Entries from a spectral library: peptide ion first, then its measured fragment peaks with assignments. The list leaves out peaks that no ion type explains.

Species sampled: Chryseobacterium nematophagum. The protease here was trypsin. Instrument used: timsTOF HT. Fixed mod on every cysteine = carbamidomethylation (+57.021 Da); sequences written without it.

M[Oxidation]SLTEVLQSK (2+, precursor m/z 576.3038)
330.168 | 4 [int(TEV)]
344.191 | 6 [y3-H2O]
348.160 | 10 [b3]
431.201 | 5 [b4-H2O]
475.288 | 26 [y4]
560.238 | 6 [b5-H2O]
567.298 | 7 [p-H2O++]
574.354 | 32 [y5]
685.384 | 12 [y6-H2O]
703.395 | 9 [y6]
787.412 | 9 [y7-NH3]
804.446 | 100 [y7]
917.529 | 27 [y8]
986.561 | 15 [y9-H2O]
1004.568 | 6 [y9]
Confidence: confident